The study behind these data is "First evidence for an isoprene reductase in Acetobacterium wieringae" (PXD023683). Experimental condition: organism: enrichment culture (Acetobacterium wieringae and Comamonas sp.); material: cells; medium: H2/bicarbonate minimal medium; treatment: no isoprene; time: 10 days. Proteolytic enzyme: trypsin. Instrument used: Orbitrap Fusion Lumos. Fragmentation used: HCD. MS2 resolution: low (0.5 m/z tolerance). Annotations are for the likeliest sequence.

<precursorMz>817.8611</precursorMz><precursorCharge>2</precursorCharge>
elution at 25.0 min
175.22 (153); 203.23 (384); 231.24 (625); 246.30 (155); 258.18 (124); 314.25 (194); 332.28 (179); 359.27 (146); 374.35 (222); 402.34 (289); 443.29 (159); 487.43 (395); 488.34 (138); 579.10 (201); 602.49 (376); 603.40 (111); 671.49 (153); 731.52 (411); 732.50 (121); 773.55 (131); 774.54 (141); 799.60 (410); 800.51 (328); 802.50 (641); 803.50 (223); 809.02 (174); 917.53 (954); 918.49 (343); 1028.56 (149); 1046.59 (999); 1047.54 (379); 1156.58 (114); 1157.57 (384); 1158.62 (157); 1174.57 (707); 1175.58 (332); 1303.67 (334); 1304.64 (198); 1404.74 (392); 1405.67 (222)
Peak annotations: {"175.22": "y1", "203.23": "a2", "231.24": "b2", "246.30": "y2", "314.25": "b3-H2O", "332.28": "b3", "374.35": "y3", "443.29": "b4-H2O", "487.43": "y4", "488.34": "y4 M+1", "579.10": "y10-H2O++", "602.49": "y5", "603.40": "y5 M+1", "731.52": "y6", "732.50": "y6 M+1", "802.50": "y7", "803.50": "y7 M+1", "809.02": "precursor-H2O++", "917.53": "y8", "918.49": "y8 M+1", "1028.56": "y9-H2O", "1046.59": "y9", "1047.54": "y9 M+1", "1156.58": "y10-H2O", "1157.57": "y10-NH3", "1158.62": "y10-NH3 M+1", "1174.57": "y10", "1175.58": "y10 M+1", "1303.67": "y11", "1304.64": "y11 M+1", "1404.74": "y12", "1405.67": "y12 M+1"}
Putative IDs: {"TETEQEDAEDLQAR": 0.99}
Molecular formula: C64H103N19O31 | Calculated monoisotopic mass: 1633.7067 Da | Bond coverage: 12 of 13 | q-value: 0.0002 | Neutral mass: 1633.708 Da | Order not shown by the fragments: T1-E2